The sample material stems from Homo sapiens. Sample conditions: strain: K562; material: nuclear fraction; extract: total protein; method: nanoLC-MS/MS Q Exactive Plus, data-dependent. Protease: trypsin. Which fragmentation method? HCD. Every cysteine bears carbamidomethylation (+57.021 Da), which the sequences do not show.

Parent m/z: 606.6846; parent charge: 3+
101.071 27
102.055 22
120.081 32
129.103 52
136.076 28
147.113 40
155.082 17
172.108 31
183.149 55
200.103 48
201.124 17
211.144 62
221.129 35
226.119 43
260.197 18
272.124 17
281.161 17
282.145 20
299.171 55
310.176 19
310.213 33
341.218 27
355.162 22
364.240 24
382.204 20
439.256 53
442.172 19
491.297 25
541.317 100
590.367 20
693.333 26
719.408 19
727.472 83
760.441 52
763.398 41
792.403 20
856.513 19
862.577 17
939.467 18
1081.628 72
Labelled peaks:
- y9²⁺, 541.317
- y6, 727.472
- y9, 1081.628
- int. PI, 211.144
- int. PI-CO, 183.149
- b3, 299.171
- int. PIVE, 439.256
- y13²⁺, 760.441
- y1-H2O, 129.103
- b2, 200.103
- int. PQ, 226.119
- y1, 147.113
- int. VPI, 310.213
- a2, 172.108
- a1, 101.071
- b5-H2O, 491.297
- y6²⁺, 364.240
- Imm-E, 102.055
- int. EPQ, 355.162
- b6-H2O, 590.367
- b3-NH3, 282.145
- b7-H2O, 719.408
- y7, 856.513
- y2, 260.197
- b3-H2O, 281.161
Leading candidate: QAVPIVEPQEPEIKLK
Certainty: 90%
Other contenders: none
Chemical formula: C83H140N20O25; Theoretical neutral mass: 1817.0299 Da; Precursor mass error: +1.2 ppm; Bond coverage: 7 of 15; Protein's organism: Homo sapiens